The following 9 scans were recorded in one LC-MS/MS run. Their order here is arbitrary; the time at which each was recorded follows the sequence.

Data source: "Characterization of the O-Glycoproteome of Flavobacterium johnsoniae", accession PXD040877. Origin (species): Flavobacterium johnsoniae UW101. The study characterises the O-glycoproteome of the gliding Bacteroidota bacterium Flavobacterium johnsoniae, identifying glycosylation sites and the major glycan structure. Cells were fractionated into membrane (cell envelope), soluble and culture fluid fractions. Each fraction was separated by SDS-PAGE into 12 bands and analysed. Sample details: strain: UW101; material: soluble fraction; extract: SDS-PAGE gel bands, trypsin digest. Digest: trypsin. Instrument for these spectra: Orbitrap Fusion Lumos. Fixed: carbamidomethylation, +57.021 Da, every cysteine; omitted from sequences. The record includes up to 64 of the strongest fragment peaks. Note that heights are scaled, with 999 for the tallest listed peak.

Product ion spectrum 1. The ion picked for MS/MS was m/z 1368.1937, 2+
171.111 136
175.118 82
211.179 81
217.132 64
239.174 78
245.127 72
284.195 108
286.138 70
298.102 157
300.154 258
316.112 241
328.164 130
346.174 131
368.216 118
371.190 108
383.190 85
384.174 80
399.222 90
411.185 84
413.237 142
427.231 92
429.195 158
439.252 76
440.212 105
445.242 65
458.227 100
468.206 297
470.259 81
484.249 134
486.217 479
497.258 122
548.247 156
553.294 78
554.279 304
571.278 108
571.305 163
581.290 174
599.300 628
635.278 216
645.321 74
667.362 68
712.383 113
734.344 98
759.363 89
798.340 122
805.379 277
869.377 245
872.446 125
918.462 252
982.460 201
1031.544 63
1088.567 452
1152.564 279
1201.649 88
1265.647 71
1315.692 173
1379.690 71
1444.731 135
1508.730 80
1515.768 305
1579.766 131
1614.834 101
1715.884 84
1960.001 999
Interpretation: GIEADLIPFTVAENIGIIAYSPM(ox)ER - almost certain
Fragment ions: 175.118: y1 | 548.247: y4 | 635.278: y5 | 798.340: y6 | 869.377: y7 | 982.460: y8 | 1152.564: y10 | 1265.647: y11 | 1379.690: y12 | 1508.730: y13 | 1579.766: y14 | 171.111: b2 | 300.154: b3 | 371.190: b4 | 486.217: b5 | 599.300: b6 | 712.383: b7 | 484.249: y4-CH4SO | 571.278: y5-CH4SO | 734.344: y6-CH4SO | 805.379: y7-CH4SO | 918.462: y8-CH4SO | 1031.544: y9-CH4SO | 1088.567: y10-CH4SO | 1201.649: y11-CH4SO | 1315.692: y12-CH4SO | 1444.731: y13-CH4SO | 1515.768: y14-CH4SO | 1614.834: y15-CH4SO | 1715.884: y16-CH4SO | 1960.001: y18-CH4SO | 468.206: b5-H2O | 581.290: b6-H2O | 571.305: a6 | 284.195: int IGI | 298.102: int EAD-H2O | 316.112: int EAD | 328.164: int PFT-H2O | 346.174: int PFT | 413.237: int ADLI | 429.195: int IEAD | 439.252: int DLIP | 445.242: int PFTV | 645.321: int PFTVAE
Recorded at 52.4 min

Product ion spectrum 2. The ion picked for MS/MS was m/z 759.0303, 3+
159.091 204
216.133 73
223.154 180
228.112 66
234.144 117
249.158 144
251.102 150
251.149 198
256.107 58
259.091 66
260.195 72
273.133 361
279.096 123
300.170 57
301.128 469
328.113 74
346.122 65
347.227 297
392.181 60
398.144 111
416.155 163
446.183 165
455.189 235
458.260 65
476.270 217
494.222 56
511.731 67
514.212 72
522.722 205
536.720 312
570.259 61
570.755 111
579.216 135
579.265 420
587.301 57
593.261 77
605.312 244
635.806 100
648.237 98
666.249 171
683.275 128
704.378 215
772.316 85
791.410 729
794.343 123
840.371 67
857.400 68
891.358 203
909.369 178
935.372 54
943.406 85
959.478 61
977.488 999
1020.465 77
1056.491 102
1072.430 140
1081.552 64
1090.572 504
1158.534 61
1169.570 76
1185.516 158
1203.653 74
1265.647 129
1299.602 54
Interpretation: HYDYSKDYIIWSVEESLK - almost certain
Fragment ions: 260.195: y2 | 347.227: y3 | 476.270: y4 | 605.312: y5 | 704.378: y6 | 791.410: y7 | 977.488: y8 | 1090.572: y9 | 1203.653: y10 | 301.128: b2 | 416.155: b3 | 579.216: b4 | 666.249: b5 | 794.343: b6 | 909.369: b7 | 455.189: b7^2+ | 1072.430: b8 | 536.720: b8^2+ | 1185.516: b9 | 593.261: b9^2+ | 458.260: y4-H2O | 587.301: y5-H2O | 959.478: y8-H2O | 398.144: b3-H2O | 648.237: b5-H2O | 891.358: b7-H2O | 446.183: b7-H2O^2+ | 273.133: a2 | 216.133: int SK | 251.102: int YS | 259.091: int EE | 279.096: int YD | 300.170: int IW | 328.113: int EES-H2O | 346.122: int EES | 392.181: int DYI | 494.222: int DYSK | 159.091: imm(W)
Recorded at 38.7 min

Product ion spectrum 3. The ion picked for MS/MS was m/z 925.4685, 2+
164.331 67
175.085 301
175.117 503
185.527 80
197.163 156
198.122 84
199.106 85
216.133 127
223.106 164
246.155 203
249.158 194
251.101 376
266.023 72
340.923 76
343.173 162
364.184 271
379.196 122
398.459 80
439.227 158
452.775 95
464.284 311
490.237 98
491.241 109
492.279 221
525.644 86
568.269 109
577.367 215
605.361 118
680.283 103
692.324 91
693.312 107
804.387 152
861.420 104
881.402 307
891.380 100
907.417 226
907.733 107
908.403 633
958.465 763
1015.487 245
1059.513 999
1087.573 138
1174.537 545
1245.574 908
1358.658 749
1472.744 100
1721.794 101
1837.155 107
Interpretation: KSYIIADTPGHVEYTR - almost certain
Fragment ions: 175.117: y1 | 439.227: y3 | 568.269: y4 | 804.387: y6 | 861.420: y7 | 958.465: y8 | 1059.513: y9 | 1174.537: y10 | 1245.574: y11 | 1358.658: y12 | 216.133: b2 | 379.196: b3 | 492.279: b4 | 605.361: b5 | 198.122: b2-H2O | 199.106: b2-NH3 | 464.284: a4 | 577.367: a5 | 223.106: int SY-CO | 251.101: int SY | 364.184: int SYI
Recorded at 25.9 min

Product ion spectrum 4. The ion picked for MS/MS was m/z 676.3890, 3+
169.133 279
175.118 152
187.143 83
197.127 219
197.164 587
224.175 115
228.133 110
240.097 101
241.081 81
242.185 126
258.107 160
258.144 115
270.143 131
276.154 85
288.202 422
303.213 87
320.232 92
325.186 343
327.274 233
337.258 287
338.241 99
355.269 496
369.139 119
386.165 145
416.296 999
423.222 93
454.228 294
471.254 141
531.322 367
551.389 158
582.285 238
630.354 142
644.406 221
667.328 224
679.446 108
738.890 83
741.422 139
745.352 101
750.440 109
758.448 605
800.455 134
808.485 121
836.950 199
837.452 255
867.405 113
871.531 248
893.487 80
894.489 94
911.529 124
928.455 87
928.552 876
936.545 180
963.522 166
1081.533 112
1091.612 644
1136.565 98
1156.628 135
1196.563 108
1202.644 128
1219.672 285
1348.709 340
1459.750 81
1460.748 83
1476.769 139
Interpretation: KIIPVQEQYGLNIDLRK - almost certain
Fragment ions: 303.213: y2 | 416.296: y3 | 531.322: y4 | 644.406: y5 | 758.448: y6 | 871.531: y7 | 928.552: y8 | 1091.612: y9 | 1219.672: y10 | 1348.709: y11 | 1476.769: y12 | 738.890: y12^2+ | 836.950: y14^2+ | 893.487: y15^2+ | 242.185: b2 | 355.269: b3 | 551.389: b5 | 679.446: b6 | 808.485: b7 | 936.545: b8 | 1156.628: b10 | 741.422: y6-NH3 | 911.529: y8-NH3 | 1202.644: y10-NH3 | 1459.750: y12-NH3 | 224.175: b2-H2O | 337.258: b3-H2O | 338.241: b3-NH3 | 169.133: b3-H2O^2+ | 327.274: a3 | 197.127: int PV | 228.133: int VQ | 240.097: int QE-H2O | 258.107: int QE | 325.186: int PVQ | 386.165: int QEQ | 454.228: int PVQE | 582.285: int PVQEQ | 745.352: int PVQEQY | 837.452: y14^2+ isotope | 1460.748: y12-NH3 isotope
Recorded at 31.5 min

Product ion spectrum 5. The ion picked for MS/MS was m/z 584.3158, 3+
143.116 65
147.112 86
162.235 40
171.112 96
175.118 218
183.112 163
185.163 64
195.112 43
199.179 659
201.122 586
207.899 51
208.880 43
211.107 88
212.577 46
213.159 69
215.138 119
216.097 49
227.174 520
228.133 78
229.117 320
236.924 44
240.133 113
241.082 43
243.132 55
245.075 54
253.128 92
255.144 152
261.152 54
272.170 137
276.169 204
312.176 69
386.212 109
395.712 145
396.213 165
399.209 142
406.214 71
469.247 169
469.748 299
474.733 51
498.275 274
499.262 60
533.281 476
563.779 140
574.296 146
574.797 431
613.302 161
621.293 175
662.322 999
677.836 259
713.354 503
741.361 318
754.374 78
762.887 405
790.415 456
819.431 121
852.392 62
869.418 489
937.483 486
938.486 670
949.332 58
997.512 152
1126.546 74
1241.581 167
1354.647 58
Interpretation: LLVALDEKQQDVSHR - almost certain
Fragment ions: 175.118: y1 | 312.176: y2 | 399.209: y3 | 498.275: y4 | 613.302: y5 | 741.361: y6 | 869.418: y7 | 997.512: y8 | 499.262: y8^2+ | 1126.546: y9 | 563.779: y9^2+ | 1241.581: y10 | 621.293: y10^2+ | 677.836: y11^2+ | 713.354: y12^2+ | 762.887: y13^2+ | 819.431: y14^2+ | 227.174: b2 | 852.392: y7-NH3 | 754.374: y13-NH3^2+ | 199.179: a2
Recorded at 25.9 min

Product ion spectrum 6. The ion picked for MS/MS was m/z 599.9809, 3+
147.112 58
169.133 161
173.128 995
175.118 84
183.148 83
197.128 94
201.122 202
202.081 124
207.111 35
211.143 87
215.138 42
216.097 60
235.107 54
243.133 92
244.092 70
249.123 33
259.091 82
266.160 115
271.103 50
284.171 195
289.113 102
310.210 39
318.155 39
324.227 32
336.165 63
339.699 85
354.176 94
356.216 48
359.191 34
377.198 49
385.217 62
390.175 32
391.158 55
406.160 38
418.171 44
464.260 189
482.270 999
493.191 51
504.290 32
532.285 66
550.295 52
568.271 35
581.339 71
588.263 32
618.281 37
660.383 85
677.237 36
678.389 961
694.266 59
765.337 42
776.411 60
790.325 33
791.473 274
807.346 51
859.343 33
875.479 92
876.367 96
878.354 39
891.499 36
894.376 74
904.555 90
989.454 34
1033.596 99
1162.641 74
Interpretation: TVSNSFEEILPVPTHK - almost certain
Fragment ions: 147.112: y1 | 284.171: y2 | 385.217: y3 | 482.270: y4 | 581.339: y5 | 678.389: y6 | 339.699: y6^2+ | 791.473: y7 | 904.555: y8 | 1033.596: y9 | 1162.641: y10 | 201.122: b2 | 765.337: b7 | 894.376: b8 | 266.160: y2-H2O | 464.260: y4-H2O | 660.383: y6-H2O | 618.281: b6-H2O | 876.367: b8-H2O | 989.454: b9-H2O | 173.128: a2 | 169.133: int PV-CO | 183.148: int LP-CO | 197.128: int PV | 202.081: int SN | 207.111: int SF-CO | 211.143: int LP | 215.138: int EI-CO | 235.107: int SF | 243.133: int EI | 259.091: int EE | 271.103: int SNS-H2O | 289.113: int SNS | 310.210: int LPV | 318.155: int PTH-H2O | 324.227: int ILP | 336.165: int PTH | 356.216: int EIL | 406.160: int FEE | 493.191: int SFEE | 532.285: int PVPTH
Recorded at 35.0 min

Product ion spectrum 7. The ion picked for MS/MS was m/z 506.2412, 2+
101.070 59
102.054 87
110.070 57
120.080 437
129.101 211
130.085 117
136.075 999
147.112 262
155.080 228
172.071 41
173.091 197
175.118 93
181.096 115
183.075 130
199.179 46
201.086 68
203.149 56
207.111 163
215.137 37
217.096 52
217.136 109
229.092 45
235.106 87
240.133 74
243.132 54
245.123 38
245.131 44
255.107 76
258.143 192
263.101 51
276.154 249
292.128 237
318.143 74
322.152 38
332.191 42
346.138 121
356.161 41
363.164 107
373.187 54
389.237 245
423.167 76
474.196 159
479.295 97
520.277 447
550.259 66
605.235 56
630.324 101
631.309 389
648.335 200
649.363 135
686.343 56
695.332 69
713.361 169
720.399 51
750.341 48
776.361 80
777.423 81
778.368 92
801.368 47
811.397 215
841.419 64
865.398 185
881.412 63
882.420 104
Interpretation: EAYQMLEK - almost certain
Fragment ions: 147.112: y1 | 276.154: y2 | 389.237: y3 | 520.277: y4 | 648.335: y5 | 811.397: y6 | 201.086: b2 | 129.101: y1-H2O | 130.085: y1-NH3 | 258.143: y2-H2O | 630.324: y5-H2O | 631.309: y5-NH3 | 183.075: b2-H2O | 346.138: b3-H2O | 474.196: b4-H2O | 605.235: b5-H2O | 102.054: a1 | 173.091: a2 | 207.111: int AY-CO | 215.137: int LE-CO | 217.136: int ML-CO | 235.106: int AY | 243.132: int LE | 245.131: int ML | 292.128: int YQ | 363.164: int AYQ | 373.187: int QML | 423.167: int YQM | 101.070: imm(Q) | 136.075: imm(Y)
Recorded at 26.2 min

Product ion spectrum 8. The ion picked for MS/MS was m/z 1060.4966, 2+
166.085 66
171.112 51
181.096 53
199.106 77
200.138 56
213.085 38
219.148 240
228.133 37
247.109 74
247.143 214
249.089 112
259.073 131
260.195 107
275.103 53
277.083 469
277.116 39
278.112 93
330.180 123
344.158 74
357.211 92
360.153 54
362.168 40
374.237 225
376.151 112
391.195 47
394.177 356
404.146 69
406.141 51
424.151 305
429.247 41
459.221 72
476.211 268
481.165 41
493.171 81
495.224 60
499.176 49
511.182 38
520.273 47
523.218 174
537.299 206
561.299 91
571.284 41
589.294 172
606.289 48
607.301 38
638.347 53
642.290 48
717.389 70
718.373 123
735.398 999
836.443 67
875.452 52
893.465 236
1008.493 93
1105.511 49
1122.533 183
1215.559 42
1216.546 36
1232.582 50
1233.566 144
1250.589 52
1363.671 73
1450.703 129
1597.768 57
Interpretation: FVM(ox)EFSLQNDGTPTYNLK - almost certain
Fragment ions: 260.195: y2 | 374.237: y3 | 537.299: y4 | 638.347: y5 | 735.398: y6 | 836.443: y7 | 893.465: y8 | 1008.493: y9 | 1122.533: y10 | 1250.589: y11 | 1363.671: y12 | 1450.703: y13 | 1597.768: y14 | 247.143: b2 | 394.177: b3 | 523.218: b4 | 357.211: y3-NH3 | 520.273: y4-NH3 | 717.389: y6-H2O | 718.373: y6-NH3 | 875.452: y8-H2O | 1105.511: y10-NH3 | 1232.582: y11-H2O | 1233.566: y11-NH3 | 330.180: b3-CH4SO | 459.221: b4-CH4SO | 606.289: b5-CH4SO | 219.148: a2 | 495.224: a4 | 171.112: int TP-CO | 181.096: int TP-H2O | 199.106: int TP | 200.138: int NL-CO | 228.133: int NL | 247.109: int VM(ox) | 249.089: int M(ox)E-CO | 259.073: int M(ox)E-H2O | 277.083: int M(ox)E | 277.116: int EF | 278.112: int YN | 344.158: int PTY-H2O | 362.168: int PTY | 376.151: int VM(ox)E | 391.195: int YNL | 406.141: int M(ox)EF-H2O | 424.151: int M(ox)EF | 476.211: int PTYN | 511.182: int M(ox)EFS | 589.294: int PTYNL
Recorded at 37.0 min

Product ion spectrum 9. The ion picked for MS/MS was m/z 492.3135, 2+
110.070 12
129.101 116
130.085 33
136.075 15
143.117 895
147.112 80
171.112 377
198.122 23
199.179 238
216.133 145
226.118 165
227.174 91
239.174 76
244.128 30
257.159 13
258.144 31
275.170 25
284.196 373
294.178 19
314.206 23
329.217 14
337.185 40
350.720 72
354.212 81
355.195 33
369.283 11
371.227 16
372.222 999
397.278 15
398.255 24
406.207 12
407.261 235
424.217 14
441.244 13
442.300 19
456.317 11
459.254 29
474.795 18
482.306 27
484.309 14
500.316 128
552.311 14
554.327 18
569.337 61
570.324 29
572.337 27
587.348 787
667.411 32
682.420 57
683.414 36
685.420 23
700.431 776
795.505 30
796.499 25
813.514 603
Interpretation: GILLSKPQK - almost certain
Fragment ions: 147.112: y1 | 275.170: y2 | 372.222: y3 | 500.316: y4 | 587.348: y5 | 294.178: y5^2+ | 700.431: y6 | 350.720: y6^2+ | 813.514: y7 | 407.261: y7^2+ | 171.112: b2 | 284.196: b3 | 397.278: b4 | 484.309: b5 | 129.101: y1-H2O | 130.085: y1-NH3 | 257.159: y2-H2O | 258.144: y2-NH3 | 354.212: y3-H2O | 355.195: y3-NH3 | 482.306: y4-H2O | 569.337: y5-H2O | 570.324: y5-NH3 | 682.420: y6-H2O | 795.505: y7-H2O | 398.255: y7-H2O^2+ | 143.117: a2 | 369.283: a4 | 456.317: a5 | 198.122: int PQ-CO | 199.179: int IL-CO | 216.133: int SK | 226.118: int PQ | 227.174: int IL | 314.206: int LLS | 329.217: int LSK | 441.244: int SKPQ | 442.300: int LLSK
Recorded at 22.7 min